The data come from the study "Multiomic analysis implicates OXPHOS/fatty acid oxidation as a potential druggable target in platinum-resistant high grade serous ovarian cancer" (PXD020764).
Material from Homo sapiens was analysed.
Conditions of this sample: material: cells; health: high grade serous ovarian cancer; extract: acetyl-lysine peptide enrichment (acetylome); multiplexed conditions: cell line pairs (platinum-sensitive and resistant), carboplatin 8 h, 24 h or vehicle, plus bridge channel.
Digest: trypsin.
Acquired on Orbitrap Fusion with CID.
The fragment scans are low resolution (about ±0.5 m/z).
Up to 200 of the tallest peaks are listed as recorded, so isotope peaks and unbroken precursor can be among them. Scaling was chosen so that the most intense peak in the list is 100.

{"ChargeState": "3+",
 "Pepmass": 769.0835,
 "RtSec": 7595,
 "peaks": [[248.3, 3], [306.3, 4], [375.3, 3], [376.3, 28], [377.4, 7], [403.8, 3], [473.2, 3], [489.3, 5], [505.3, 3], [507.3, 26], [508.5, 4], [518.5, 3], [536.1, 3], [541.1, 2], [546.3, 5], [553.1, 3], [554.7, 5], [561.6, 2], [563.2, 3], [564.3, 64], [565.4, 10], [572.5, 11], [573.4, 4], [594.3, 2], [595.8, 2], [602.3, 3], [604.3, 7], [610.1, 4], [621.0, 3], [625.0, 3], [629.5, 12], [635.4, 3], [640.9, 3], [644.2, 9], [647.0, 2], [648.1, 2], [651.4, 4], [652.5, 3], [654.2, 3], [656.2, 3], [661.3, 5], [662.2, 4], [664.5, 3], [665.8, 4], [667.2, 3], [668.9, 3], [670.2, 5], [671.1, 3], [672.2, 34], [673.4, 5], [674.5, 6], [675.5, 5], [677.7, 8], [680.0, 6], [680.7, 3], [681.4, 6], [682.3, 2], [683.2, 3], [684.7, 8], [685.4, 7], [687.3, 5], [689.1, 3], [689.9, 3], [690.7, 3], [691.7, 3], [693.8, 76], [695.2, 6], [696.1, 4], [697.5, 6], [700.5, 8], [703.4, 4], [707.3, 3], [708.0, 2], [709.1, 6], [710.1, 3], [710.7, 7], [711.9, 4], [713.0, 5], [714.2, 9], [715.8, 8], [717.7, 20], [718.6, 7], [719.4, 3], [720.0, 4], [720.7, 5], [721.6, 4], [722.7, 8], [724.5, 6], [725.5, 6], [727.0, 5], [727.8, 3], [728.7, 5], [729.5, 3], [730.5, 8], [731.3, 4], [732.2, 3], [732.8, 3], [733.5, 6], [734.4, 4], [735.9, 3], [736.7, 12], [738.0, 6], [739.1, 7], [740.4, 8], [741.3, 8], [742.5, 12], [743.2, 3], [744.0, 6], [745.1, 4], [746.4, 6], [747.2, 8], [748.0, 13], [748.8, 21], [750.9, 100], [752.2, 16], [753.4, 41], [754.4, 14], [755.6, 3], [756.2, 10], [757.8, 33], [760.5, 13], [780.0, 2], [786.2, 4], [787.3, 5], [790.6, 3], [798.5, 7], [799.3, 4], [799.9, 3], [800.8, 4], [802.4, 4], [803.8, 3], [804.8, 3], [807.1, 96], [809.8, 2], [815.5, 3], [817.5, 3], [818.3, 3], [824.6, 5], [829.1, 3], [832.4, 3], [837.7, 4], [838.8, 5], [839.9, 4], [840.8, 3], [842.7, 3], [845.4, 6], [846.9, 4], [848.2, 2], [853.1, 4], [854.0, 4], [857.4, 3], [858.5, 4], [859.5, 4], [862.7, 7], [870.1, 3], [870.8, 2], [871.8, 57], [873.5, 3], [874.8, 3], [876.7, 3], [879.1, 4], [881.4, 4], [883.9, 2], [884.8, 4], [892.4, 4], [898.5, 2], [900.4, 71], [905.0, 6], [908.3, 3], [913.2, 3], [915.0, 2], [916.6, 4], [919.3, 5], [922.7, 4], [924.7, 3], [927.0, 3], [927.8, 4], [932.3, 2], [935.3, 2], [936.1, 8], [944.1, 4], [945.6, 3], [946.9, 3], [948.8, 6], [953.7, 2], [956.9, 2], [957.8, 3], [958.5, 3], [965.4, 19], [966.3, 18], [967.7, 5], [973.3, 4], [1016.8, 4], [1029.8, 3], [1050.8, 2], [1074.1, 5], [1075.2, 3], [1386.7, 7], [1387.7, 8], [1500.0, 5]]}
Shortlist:
- (tmt)-DGK(ac)TLNDELEIIEGMK(tmt) (near certain, 99%)
Modified residues: a TMT 6/10/11-plex tag on the N-terminus, acetylation on K3 and a TMT 6/10/11-plex tag on K16
Molecular formula: C94[13C]8H171N21[15N]2O34S
Mass error: -0.1 ppm
Bonds covered: 8 of 15
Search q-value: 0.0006
Protein match: 60 kDa heat shock protein, mitochondrial (HSPD1, P10809)
Protein's organism: Homo sapiens
Neutral mass: 2304.229 Da
Residues the ladder does not order: D1-L5, N6-L9
Fragment assignments:
376.3  y1
377.4  y1 M+1
507.3  y2
508.5  y2 M+1
564.3  y3
565.4  y3 M+1
572.5  b3 or y8-H2O++
629.5  b9++
693.8  b10++
750.9  b11++
760.5  y11++
807.1  b12++
871.8  b13++
900.4  b14++ or b6
965.4  b15++
1386.7  b10